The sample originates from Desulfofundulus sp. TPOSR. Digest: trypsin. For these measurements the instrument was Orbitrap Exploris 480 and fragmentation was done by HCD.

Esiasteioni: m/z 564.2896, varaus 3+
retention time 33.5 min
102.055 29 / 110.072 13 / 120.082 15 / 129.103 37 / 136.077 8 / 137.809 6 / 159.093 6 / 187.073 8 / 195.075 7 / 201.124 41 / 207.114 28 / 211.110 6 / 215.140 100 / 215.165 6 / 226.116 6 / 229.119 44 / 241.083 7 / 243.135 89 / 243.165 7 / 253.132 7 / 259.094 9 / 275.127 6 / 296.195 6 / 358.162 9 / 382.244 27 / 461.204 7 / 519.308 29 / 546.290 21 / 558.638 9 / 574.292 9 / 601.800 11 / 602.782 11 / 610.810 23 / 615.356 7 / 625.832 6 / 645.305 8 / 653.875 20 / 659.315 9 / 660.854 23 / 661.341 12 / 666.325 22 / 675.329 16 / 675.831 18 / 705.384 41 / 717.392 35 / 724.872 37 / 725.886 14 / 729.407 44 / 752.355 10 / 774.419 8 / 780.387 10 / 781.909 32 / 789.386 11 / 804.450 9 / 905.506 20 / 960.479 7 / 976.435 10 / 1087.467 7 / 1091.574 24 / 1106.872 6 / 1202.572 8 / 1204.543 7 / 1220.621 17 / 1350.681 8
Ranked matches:
1) LEVEEGETVWHHIL - 99%
Mods: none
Share of listed intensity explained: 62%
Bond coverage: 11 of 13
Precursor neutral mass: 1689.847 Da
Cleavage: one end was not made by the enzyme
Order not shown by the fragments: G6-E7, H12-I13
Fragment matches:
102.055 29 <imm E> / 110.072 13 <imm H> / 120.082 15 <?> / 129.103 37 <?> / 136.077 8 <?> / 137.809 6 <?> / 159.093 6 <imm W> / 187.073 8 <int EG> / 195.075 7 <?> / 201.124 41 <int TV> / 207.114 28 <?> / 211.110 6 <int EV-H2O> / 215.140 100 <a2> / 215.165 6 <?> / 226.116 6 <?> / 229.119 44 <int EV> / 241.083 7 <int EE-H2O> / 243.135 89 <b2> / 243.165 7 <?> / 253.132 7 <?> / 259.094 9 <int EE> / 275.127 6 <int HH> / 296.195 6 <?> / 358.162 9 <int EVE> / 382.244 27 <y3> / 461.204 7 <?> / 519.308 29 <y4> / 546.290 21 <y9++> / 558.638 9 <?> / 574.292 9 <int WHHI> / 601.800 11 <y10-H2O++> / 602.782 11 <?> / 610.810 23 <y10++> / 615.356 7 <?> / 625.832 6 <?> / 645.305 8 <?> / 653.875 20 <?> / 659.315 9 <?> / 660.854 23 <?> / 661.341 12 <?> / 666.325 22 <y11-H2O++> / 675.329 16 <y11++> / 675.831 18 <y11++ M+1> / 705.384 41 <y5> / 717.392 35 <?> / 724.872 37 <y12++> / 725.886 14 <?> / 729.407 44 <?> / 752.355 10 <?> / 774.419 8 <?> / 780.387 10 <b13++> / 781.909 32 <?> / 789.386 11 <y13++> / 804.450 9 <y6> / 905.506 20 <y7> / 960.479 7 <?> / 976.435 10 <?> / 1087.467 7 <?> / 1091.574 24 <y9> / 1106.872 6 <?> / 1202.572 8 <y10-H2O> / 1204.543 7 <?> / 1220.621 17 <y10> / 1350.681 8 <?>